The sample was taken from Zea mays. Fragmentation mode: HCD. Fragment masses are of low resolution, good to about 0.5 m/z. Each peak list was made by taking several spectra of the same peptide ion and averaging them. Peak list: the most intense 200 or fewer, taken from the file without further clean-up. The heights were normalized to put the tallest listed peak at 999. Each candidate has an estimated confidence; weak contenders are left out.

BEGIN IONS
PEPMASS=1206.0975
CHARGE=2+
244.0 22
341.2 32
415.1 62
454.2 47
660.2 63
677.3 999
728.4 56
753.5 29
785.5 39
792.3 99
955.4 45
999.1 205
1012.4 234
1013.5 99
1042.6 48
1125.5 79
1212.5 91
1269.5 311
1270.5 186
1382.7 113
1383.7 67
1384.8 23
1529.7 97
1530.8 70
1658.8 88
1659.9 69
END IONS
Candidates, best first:
1. LDVSPGAIEFLGSLGYDPNYGAR [99%]
Molecular formula: C109H163N27O35; Theoretical neutral mass: 2410.1805 Da; Bonds covered: 12 of 22; Order not fixed by the main ion series: L1-V3, P5-I8, P18-R23
What each peak is:
- 677.3: y6
- 1269.5: y12
- 1012.4: y9
- 999.1: y19^2+
- 1270.5: y12 M+1
- 1382.7: y13
- 792.3: y7
- 1013.5: y9 M+1
- 1529.7: y14
- 1212.5: y11
- 1658.8: y15
- 1125.5: y10
- 1530.8: y14 M+1
- 1659.9: y15 M+1
- 1383.7: y13 M+1
- 660.2: y6-NH3
- 415.1: b4
- 1042.6: y20^2+
- 955.4: y8
- 753.5: b8